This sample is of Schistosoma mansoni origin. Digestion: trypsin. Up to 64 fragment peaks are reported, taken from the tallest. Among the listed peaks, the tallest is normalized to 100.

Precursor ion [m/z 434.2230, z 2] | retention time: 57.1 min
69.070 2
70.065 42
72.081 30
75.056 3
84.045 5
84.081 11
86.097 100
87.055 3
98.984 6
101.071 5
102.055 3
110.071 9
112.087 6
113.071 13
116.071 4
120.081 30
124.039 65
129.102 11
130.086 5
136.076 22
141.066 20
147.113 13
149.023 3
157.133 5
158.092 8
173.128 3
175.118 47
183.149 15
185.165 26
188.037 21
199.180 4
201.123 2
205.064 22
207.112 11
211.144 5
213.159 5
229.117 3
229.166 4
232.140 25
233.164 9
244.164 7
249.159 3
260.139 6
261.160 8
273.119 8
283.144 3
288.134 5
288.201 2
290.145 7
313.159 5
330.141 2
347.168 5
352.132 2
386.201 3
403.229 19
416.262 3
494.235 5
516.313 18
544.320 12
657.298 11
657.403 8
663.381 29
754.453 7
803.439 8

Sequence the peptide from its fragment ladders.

The neutral mass calculated from the precursor m/z 434.2230 and charge 2+ is 866.431 Da.

y series read C-terminus first; origin at water plus a proton (19.018):
y1 175.118: +156.100 = R
y2 290.145: +115.027 = D
y3 403.229: +113.084 = L/I
y4 516.313: +113.084 = L/I
y5 663.381: +147.068 = F
Interval from the last y ion to the full peptide (MH+): 204.06 = possibly G + M(+15.99)

We read the b series from the N-terminus, starting from a proton (1.007):
b2 205.064: +204.057 = possibly G + M(+15.99)
b3 352.132: +147.068 = F

So far the sequence reads [204.057 Da]FLLDR, with masses in place of the unread parts. Read L as L or I.

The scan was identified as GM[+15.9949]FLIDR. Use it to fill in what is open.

GM[+15.9949] accounts for the 204.057 gap (calc. 204.057).
The whole peptide comes to 866.432 Da, against 866.431 measured.

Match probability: 99%
Labelled peaks: 86.097: imm. L/I, 112.087: imm. R-NH3, 120.081: imm. F, 141.066: b2-CH4SO+, 158.092: y1-NH3+, 175.118: y1+, 205.064: b2+, 273.119: y2-NH3+, 288.134: b3-CH4SO+, 290.145: y2+, 352.132: b3+, 386.201: y3-NH3+, 403.229: y3+, 516.313: y4+, 663.381: y5+